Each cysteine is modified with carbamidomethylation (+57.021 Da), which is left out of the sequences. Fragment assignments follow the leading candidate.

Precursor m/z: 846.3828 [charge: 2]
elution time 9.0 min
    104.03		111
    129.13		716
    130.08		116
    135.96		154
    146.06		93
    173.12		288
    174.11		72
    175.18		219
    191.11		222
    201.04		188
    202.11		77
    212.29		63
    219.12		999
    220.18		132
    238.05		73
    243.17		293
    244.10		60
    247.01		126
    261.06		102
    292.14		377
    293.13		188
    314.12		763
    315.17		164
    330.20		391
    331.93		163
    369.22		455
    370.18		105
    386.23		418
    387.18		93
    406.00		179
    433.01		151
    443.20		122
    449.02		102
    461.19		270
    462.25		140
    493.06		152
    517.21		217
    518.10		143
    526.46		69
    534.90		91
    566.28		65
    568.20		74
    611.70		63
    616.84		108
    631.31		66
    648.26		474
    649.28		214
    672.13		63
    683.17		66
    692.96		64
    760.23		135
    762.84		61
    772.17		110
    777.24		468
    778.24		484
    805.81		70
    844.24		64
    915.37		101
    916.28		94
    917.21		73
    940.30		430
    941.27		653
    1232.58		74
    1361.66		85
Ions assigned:
219.12	b2
314.12	b3-H2O
648.26	y5
777.24	y6
369.22	y3-NH3
940.30	y7
386.23	y3
461.19	b4
191.11	a2
175.18	y1
517.21	y4
649.28	y5 iso1
201.04	b2-H2O
331.93	b3
135.96	Y immonium
760.23	y6-NH3
443.20	b4-H2O
370.18	y3-NH3 iso1
915.37	b7
387.18	y3 iso1
534.90	y8++
631.31	y5-NH3
Candidate: MSIEYKYEMMPNR
Reliability: 99%
Formula: C73H114N18O22S3 | Mass error: -0.4 ppm | Backbone bonds with an ion: 10 of 12 | Residues the ladder does not order: M1-S2, P11-N12

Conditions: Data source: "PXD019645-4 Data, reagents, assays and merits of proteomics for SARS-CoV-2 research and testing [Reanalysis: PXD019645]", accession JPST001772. The enzyme used for digestion was trypsin. The measurements were made on Orbitrap Fusion Lumos. The fragment scans are low resolution (about ±0.5 m/z).